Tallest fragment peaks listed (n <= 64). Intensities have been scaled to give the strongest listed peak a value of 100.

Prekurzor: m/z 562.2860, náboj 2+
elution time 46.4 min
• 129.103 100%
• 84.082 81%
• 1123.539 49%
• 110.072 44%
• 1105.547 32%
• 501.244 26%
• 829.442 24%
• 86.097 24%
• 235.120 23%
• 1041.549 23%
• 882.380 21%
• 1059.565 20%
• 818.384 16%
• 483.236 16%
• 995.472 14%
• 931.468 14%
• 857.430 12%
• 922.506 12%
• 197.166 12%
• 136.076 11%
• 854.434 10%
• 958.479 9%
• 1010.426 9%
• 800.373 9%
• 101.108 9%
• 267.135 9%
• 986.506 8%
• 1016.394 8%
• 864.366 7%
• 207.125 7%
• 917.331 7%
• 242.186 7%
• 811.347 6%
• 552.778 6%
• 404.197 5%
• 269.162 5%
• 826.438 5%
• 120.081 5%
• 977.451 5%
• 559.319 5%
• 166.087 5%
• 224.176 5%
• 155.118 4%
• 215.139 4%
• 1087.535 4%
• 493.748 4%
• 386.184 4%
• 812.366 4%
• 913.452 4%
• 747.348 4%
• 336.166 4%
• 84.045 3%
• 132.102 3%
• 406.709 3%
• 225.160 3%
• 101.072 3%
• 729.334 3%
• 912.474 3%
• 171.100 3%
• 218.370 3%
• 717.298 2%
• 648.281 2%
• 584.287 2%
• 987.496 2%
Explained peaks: y1 166.087 | y2 267.135 | y3 404.197 | y4 501.244 | y5 648.281 | y6 811.347 | y7 882.380 | y8 995.472 | b2 242.186 | b7 857.430 | b8 958.479 | y3-H2O 386.184 | y4-H2O 483.236 | y5-CH4SO 584.287 | y6-CH4SO 747.348 | y7-CH4SO 818.384 | y7-H2O 864.366 | y8-CH4SO 931.468 | y8-H2O 977.451 | b2-H2O 224.176 | b2-NH3 225.160 | a1 101.108 | a7 829.442 | internal PHT 336.166 | imm. K-NH3 84.082 | imm. L/I 86.097 | imm. H 110.072 | imm. F 120.081 | imm. Y 136.076
Candidates:
#1 KLAYM(+15.99)PHTF - secure, 99%
PTMs: oxidation on M5; Calculated mass: 1122.5532 Da; Bond coverage: 8 of 8; Source protein: UDP-N-acetylglucosamine--peptide N-acetylglucosaminyltransferase 110 kDa subunit (OGT, O15294); Residues: 695-703; Taxon: Homo sapiens; Neutral mass: 1122.557 Da

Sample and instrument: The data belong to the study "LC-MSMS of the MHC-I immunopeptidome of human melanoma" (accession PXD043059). Sample from Homo sapiens. Sample details: extract: MHC class I immunoprecipitated peptides. A protease was not used on the sample before the peptides were measured. Data were collected on orbitrap.